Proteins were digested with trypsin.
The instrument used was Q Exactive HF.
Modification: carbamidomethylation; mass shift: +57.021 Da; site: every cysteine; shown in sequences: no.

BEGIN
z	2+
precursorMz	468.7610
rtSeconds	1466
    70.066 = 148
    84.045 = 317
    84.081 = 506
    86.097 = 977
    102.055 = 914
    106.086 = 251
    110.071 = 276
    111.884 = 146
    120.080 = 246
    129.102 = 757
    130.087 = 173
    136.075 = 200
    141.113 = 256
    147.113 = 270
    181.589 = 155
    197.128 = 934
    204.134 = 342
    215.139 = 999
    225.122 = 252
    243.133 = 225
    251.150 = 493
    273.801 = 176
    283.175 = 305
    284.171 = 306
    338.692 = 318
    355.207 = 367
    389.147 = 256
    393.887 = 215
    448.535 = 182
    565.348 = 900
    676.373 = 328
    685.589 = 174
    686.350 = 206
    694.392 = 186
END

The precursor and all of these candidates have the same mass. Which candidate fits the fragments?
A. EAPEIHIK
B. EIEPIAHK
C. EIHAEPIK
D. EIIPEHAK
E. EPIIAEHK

Option B. Matched ions (b and y): 1 for A, 7 for B, 3 for C, 4 for D and 2 for E.

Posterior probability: 99%
Fragment assignments: 147.113 y1; 284.171 y2; 355.207 y3; 565.348 y5; 283.175 y5^2+; 694.392 y6; 243.133 b2; 129.102 y1-H2O; 130.087 y1-NH3; 676.373 y6-H2O; 338.692 y6-H2O^2+; 225.122 b2-H2O; 102.055 a1; 215.139 a2; 70.066 imm. P; 84.045 imm. E-H2O; 84.081 imm. K-NH3; 86.097 imm. L/I; 110.071 imm. H